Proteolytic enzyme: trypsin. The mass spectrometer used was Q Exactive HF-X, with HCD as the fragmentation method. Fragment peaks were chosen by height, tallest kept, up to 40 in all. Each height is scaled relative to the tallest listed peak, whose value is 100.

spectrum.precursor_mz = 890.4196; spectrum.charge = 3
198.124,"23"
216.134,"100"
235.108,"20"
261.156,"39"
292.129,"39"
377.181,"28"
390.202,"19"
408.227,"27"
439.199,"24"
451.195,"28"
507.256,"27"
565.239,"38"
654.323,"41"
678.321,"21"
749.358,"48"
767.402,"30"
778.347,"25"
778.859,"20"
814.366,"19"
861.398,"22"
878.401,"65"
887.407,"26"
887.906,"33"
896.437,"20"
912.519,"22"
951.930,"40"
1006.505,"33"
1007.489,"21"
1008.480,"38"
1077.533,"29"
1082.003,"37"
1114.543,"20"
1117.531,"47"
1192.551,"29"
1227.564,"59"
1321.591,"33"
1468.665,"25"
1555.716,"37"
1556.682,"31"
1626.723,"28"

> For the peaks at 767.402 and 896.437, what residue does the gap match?
The difference is 129.035, which corresponds to glutamate (E), residue mass 129.043.

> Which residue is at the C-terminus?
Residue: lysine (K).

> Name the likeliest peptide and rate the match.
SKGYAFIEFASFEDAKEALNSCNK (confidence 99%)

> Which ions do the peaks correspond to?
b2-H2O at 198.124, b2 at 216.134, int YA at 235.108, y2 at 261.156, int GYA at 292.129, int FIE at 390.202, int GYAF at 439.199, y4 at 451.195, b5 at 507.256, y5 at 565.239, b6 at 654.323, y6 at 678.321, y7 at 749.358, b7 at 767.402, y14++ at 778.347, y8 at 878.401, y16++ at 887.407, b16-NH3++ at 887.906, b8 at 896.437, y17++ at 951.930, y9 at 1006.505, y18++ at 1008.480, y10 at 1077.533, y19++ at 1082.003, b10 at 1114.543, y20++ at 1117.531, y11 at 1192.551, y22++ at 1227.564, y12 at 1321.591, y13 at 1468.665, y14 at 1555.716, y15 at 1626.723

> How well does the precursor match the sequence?
Calc. m/z 890.4232, error -4.1 ppm.

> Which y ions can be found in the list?
y2, y4, y5, y6, y7, y8, y9, y10, y11, y12, y13, y14, y15, y16, y17, y18, y19, y20 and y22.

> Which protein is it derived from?
Nucleolin (NCL, P19338), residues 522 to 545.